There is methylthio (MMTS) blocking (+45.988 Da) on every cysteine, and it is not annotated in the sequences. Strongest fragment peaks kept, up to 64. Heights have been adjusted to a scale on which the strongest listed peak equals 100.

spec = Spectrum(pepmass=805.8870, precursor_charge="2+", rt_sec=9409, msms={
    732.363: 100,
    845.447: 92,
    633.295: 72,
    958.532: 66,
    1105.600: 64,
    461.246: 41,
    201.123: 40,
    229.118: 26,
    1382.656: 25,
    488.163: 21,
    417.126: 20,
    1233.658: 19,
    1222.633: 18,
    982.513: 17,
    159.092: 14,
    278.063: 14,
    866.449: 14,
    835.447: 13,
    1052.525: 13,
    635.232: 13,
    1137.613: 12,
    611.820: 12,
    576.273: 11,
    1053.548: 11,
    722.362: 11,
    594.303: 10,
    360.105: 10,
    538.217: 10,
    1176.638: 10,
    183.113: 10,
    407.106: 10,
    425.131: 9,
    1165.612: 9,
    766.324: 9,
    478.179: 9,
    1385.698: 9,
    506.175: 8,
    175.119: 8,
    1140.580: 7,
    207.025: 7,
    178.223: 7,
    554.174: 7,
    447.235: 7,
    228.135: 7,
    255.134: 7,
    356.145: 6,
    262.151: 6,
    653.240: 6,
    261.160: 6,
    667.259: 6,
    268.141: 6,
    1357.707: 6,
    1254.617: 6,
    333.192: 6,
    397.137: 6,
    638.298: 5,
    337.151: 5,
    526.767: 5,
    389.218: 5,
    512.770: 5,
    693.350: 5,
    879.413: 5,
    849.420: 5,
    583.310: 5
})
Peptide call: EVCGAFLIVGDAQSR
Posterior probability: 99%
Modified residues: only the fixed ones; Formula: C68H111N19O22S2; Precursor error: +0.1 ppm; Bonds covered: 12 of 14; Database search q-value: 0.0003; Protein's organism: Mus musculus
Assigned peaks:
y1: 175.119
y2: 262.151
y4: 461.246
y5: 576.273
y6: 633.295
y7: 732.363
y8: 845.447
y9: 958.532
y10: 1105.600
y11: 1176.638
y12: 1233.658
y13: 1382.656
b2: 229.118
b5: 506.175
b6: 653.240
b7: 766.324
b8: 879.413
b3-H2O: 360.105
b4-H2O: 417.126
b5-H2O: 488.163
b6-H2O: 635.232
a2: 201.123
a5: 478.179
int. CG: 207.025
int. FL: 261.160
int. CGA: 278.063
int. GAFL: 389.218
int. CGAF: 425.131

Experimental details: Sample origin: Mus musculus. The study asks how Fgf/Erk signalling inhibition in mouse trophoblast stem cells turns the repressor Erf into a partner of the NCoR1/2 co-repressor complex to drive differentiation. Flag-tagged Erf or Tbl1x was pulled down from nuclear extracts of PD0325901-treated cells and interactors were identified by mass spectrometry. These two runs are Tbl1x-3xFlag pull-downs after PD treatment. Anti-FLAG M2 co-immunoprecipitation from nuclear extracts of Tbl1x-3xFlag trophoblast stem cells; on-bead trypsin/LysC digestion; nano RSLC coupled to Orbitrap Fusion Lumos or Q Exactive HF. Conditions of this sample: strain: TSGFP trophoblast stem cell line; material: trophoblast stem cells; genotype: Tbl1x-3xFlag overexpression; treatment: PD0325901; dose: 3 µM; extract: anti-FLAG co-immunoprecipitation of nuclear extract, on-bead digest; method: Orbitrap Fusion Lumos. Cleaved with trypsin. The spectra were recorded with HCD fragmentation.